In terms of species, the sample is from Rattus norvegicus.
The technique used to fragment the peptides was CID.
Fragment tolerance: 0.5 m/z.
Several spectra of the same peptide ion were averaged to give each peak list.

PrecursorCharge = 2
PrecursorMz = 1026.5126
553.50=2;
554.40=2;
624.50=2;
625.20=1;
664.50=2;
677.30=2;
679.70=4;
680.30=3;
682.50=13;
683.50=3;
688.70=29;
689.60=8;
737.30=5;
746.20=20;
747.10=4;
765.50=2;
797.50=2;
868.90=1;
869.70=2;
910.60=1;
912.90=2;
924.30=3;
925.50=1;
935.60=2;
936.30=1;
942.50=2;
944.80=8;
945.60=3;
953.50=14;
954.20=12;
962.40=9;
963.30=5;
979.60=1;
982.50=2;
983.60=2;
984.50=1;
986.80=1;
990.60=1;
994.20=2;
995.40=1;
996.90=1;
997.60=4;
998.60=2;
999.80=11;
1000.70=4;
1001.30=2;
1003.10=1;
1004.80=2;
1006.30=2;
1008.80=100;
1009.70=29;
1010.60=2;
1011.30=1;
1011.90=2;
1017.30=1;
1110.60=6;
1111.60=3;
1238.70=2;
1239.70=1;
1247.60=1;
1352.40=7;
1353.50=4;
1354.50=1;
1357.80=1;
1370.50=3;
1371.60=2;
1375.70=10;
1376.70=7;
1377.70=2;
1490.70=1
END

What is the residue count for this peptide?
17 residues.

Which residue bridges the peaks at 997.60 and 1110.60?
Spacing 113.00 -> leucine or isoleucine (L/I), residue mass 113.08.

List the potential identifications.
EVSMDDHKLSLDELHRK, probability 0.99

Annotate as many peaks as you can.
y5 (682.50); y5 M+1 (683.50); y11++ (688.70); y12++ (746.20); y6 (797.50); b8-H2O (924.30); y16++ (962.40); y8 (997.60); y8 M+1 (998.60); y9 (1110.60); y9 M+1 (1111.60); b12 (1370.50); b12 M+1 (1371.60); y11 (1375.70); y11 M+1 (1376.70)

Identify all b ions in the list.
b12.

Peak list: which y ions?
y5, y6, y8, y9, y11, y12 and y16.

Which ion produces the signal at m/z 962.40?
The peak at m/z 962.40 comes from y16++, that is, the last 16 residues (VSMDDHKLSLDELHRK), charge 2+.

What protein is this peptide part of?
Sodium/potassium-transporting ATPase subunit alpha-1 (Atp1a1, P06685), residues 38 to 54.